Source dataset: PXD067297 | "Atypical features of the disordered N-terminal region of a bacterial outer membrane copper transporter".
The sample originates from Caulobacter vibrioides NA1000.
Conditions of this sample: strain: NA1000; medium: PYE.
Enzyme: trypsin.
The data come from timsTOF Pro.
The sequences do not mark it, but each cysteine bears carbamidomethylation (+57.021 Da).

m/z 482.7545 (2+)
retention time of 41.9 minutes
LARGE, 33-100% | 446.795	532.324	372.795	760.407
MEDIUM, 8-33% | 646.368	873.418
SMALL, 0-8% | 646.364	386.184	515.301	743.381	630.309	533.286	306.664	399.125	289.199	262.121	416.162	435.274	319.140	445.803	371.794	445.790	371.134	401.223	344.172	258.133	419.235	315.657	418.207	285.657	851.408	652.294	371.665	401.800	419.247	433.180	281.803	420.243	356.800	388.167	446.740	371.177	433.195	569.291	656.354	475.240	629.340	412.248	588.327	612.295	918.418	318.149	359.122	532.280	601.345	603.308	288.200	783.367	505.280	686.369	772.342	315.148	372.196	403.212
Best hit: GFNNPFRL, probability 0.99
Formula: C45H65N13O11 | Calculated mass: 963.4926 Da | Error: +1.9 ppm | Explained intensity: 34% | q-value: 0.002 | Precursor neutral mass: 963.494 Da | Residues the ladder does not order: G1-F2, R7-L8
Explained peaks: {"y4": 532.324, "y6": 760.407, "y5": 646.368, "y4-NH3": 515.301, "y6-NH3": 743.381, "b4-NH3": 416.162, "y3": 435.274, "b3": 319.140, "b4": 433.180, "y5-NH3": 629.340, "y2": 288.200, "y6-NH3²⁺": 372.196}